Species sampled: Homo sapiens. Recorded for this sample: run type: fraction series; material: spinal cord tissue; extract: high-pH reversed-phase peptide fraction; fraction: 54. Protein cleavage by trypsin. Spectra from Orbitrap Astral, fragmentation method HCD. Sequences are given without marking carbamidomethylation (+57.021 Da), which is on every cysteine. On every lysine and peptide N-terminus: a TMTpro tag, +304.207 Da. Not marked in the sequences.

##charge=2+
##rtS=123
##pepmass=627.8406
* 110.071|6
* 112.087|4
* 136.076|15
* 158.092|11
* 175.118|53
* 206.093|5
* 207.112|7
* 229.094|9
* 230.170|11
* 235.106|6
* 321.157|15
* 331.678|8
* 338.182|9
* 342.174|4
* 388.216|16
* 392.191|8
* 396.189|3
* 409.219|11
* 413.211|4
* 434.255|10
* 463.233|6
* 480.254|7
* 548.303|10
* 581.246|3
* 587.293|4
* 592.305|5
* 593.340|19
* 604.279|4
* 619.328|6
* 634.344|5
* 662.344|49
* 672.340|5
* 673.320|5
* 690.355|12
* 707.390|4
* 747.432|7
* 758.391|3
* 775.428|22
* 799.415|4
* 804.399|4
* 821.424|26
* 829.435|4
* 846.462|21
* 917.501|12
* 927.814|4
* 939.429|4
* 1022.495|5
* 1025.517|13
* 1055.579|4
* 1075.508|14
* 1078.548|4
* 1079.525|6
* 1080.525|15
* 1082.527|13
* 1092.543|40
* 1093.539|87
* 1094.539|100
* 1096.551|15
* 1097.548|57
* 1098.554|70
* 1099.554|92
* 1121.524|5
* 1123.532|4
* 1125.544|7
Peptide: ENNLAAYR - 0.99
PTMs: only the fixed ones; Molecular formula: C48[13C]7H88N14[15N]2O17; Species: Homo sapiens; Precursor neutral mass: 1253.667 Da; Cleavage: one end was not made by the enzyme; Order not shown by the fragments: none
Ion assignments: y1 +R (175.118), y2 +Y (338.182), y3 +A (409.219), y4 +A (480.254), y5 +L (593.340), y6 +N (707.390), y7 +N (821.424), b1 +E (434.255), b2 +N (548.303), b3 +N (662.344), b4 +L (775.428), b5 +A (846.462), b6 +A (917.501), y1-NH3 (158.092), y2-NH3 (321.157), y3-NH3 (392.191), y4-NH3 (463.233), y6-NH3 (690.355), y7-NH3 (804.399), b4-NH3 (758.391), b5-NH3 (829.435), a3 (634.344), a4 (747.432), precursor-NH3^2+ (619.328), int(NNL) (342.174), int(NNLA) (413.211), immonium R-NH3 (112.087), immonium Y (136.076)